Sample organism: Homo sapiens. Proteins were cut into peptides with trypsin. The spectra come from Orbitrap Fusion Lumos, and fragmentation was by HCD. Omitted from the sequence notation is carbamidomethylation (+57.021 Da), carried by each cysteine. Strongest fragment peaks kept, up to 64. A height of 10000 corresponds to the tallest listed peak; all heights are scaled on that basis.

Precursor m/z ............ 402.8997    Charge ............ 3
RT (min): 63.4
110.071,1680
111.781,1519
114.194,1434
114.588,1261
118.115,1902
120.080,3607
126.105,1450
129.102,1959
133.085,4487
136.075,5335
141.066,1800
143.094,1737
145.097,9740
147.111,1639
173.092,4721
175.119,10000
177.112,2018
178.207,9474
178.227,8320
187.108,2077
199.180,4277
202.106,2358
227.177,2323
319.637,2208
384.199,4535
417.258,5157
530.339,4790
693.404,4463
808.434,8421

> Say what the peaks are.
y1 = 175.119; y2 = 417.258; y3 = 530.339; y4 = 693.404; y5 = 808.434; b2 = 173.092; a2 = 145.097; int(LL-CO) = 199.180; int(LL) = 227.177; imm Y = 136.075

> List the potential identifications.
TALLDYIK(gg)R [0.99]

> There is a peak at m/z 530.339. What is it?
The ion y3 accounts for m/z 530.339: the last 3 residues (IKR), charge 1+.

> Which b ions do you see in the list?
b2.